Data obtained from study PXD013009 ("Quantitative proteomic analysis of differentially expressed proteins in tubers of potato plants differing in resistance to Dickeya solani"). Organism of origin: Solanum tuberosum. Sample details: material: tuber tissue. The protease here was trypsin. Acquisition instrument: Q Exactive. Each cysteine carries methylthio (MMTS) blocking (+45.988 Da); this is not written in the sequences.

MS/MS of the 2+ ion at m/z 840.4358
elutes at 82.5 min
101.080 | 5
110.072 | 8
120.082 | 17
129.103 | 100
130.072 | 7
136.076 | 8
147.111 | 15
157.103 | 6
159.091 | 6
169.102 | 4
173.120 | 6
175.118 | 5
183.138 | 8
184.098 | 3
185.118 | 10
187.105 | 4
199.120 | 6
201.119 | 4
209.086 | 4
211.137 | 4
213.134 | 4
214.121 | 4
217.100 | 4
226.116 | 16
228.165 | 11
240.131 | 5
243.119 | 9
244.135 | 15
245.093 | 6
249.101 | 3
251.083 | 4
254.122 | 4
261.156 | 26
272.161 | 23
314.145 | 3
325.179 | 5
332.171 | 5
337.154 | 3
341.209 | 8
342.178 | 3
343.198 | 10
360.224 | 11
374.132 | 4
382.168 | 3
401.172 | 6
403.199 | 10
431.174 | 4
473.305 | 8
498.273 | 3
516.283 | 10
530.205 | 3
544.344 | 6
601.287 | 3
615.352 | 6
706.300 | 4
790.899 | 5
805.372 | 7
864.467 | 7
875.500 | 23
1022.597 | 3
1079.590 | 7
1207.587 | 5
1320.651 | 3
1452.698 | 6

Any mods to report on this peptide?
No modifications to list.

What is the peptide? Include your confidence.
  VKDEEGFPSFALVNK (confidence 99%)

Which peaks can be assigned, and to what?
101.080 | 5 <n/a>
110.072 | 8 <n/a>
120.082 | 17 <imm(F)>
129.103 | 100 <y1-H2O>
130.072 | 7 <n/a>
136.076 | 8 <n/a>
147.111 | 15 <y1>
157.103 | 6 <n/a>
159.091 | 6 <n/a>
169.102 | 4 <n/a>
173.120 | 6 <n/a>
175.118 | 5 <n/a>
183.138 | 8 <n/a>
184.098 | 3 <n/a>
185.118 | 10 <n/a>
187.105 | 4 <n/a>
199.120 | 6 <n/a>
201.119 | 4 <n/a>
209.086 | 4 <n/a>
211.137 | 4 <n/a>
213.134 | 4 <n/a>
214.121 | 4 <n/a>
217.100 | 4 <n/a>
226.116 | 16 <n/a>
228.165 | 11 <n/a>
240.131 | 5 <n/a>
243.119 | 9 <n/a>
244.135 | 15 <n/a>
245.093 | 6 <n/a>
249.101 | 3 <n/a>
251.083 | 4 <n/a>
254.122 | 4 <n/a>
261.156 | 26 <y2>
272.161 | 23 <n/a>
314.145 | 3 <n/a>
325.179 | 5 <n/a>
332.171 | 5 <n/a>
337.154 | 3 <n/a>
341.209 | 8 <n/a>
342.178 | 3 <n/a>
343.198 | 10 <b3>
360.224 | 11 <y3>
374.132 | 4 <n/a>
382.168 | 3 <n/a>
401.172 | 6 <n/a>
403.199 | 10 <int. PSFA>
431.174 | 4 <n/a>
473.305 | 8 <y4>
498.273 | 3 <n/a>
516.283 | 10 <int. PSFAL>
530.205 | 3 <n/a>
544.344 | 6 <y5>
601.287 | 3 <b5>
615.352 | 6 <int. PSFALV>
706.300 | 4 <n/a>
790.899 | 5 <y14(2+)>
805.372 | 7 <b7>
864.467 | 7 <n/a>
875.500 | 23 <y8>
1022.597 | 3 <n/a>
1079.590 | 7 <y10>
1207.587 | 5 <n/a>
1320.651 | 3 <b12>
1452.698 | 6 <y13>

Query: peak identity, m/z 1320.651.
m/z 1320.651 is labelled b12, which refers to the first 12 residues (VKDEEGFPSFAL), charge 1+.

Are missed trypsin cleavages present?
1; cleavage was missed after K2.